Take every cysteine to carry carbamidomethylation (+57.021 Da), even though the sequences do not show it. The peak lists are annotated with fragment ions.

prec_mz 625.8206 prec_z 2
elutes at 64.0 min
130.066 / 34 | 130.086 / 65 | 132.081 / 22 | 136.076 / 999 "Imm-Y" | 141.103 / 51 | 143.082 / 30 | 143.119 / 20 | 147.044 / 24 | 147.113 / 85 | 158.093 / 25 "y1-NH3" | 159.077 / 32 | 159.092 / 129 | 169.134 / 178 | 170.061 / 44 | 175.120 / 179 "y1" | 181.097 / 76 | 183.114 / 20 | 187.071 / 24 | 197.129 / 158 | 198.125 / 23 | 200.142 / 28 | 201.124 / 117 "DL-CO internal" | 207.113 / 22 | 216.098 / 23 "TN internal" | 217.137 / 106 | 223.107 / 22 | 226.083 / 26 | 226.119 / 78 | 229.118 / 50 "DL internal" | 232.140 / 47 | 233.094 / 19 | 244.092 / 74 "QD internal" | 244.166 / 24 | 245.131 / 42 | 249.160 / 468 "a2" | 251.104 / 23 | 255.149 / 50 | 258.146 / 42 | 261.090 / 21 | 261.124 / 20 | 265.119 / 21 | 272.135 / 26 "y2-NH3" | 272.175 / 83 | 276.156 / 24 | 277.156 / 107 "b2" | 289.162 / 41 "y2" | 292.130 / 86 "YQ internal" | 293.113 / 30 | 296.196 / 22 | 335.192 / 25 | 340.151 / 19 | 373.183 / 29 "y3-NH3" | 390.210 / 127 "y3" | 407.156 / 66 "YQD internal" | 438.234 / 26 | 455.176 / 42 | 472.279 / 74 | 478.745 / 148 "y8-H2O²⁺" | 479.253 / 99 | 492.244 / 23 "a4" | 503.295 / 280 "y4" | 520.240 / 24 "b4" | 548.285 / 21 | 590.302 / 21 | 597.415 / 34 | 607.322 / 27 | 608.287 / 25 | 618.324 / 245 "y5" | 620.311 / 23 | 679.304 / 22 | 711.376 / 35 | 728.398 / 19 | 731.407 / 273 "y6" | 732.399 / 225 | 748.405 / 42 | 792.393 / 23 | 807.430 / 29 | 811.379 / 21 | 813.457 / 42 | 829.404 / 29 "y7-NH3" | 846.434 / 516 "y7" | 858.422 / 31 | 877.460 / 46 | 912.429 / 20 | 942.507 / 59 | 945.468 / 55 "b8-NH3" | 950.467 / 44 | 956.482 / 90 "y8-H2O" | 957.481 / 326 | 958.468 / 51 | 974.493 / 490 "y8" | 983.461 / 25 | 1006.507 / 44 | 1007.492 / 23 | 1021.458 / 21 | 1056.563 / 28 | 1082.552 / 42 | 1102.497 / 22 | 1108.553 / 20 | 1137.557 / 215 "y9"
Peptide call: IYQDLDLTNR
Confidence: 99%
Modified residues: none
Elemental formula: C54H87N15O19
Monoisotopic mass: 1249.6303 Da
Matched intensity: 58%
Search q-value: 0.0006
Neutral mass: 1249.627 Da
Residues the ladder does not order: none

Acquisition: Sample: Bombyx mori. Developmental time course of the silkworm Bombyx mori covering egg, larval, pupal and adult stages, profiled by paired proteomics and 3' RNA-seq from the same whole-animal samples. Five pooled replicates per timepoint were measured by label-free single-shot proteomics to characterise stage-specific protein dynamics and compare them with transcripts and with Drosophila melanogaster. The sample: material: whole animal; time: pupa, day 3 post-pupation; stage: pupa. Digestion: trypsin. Fragmentation was carried out by HCD, with Orbitrap Exploris 480 as the instrument.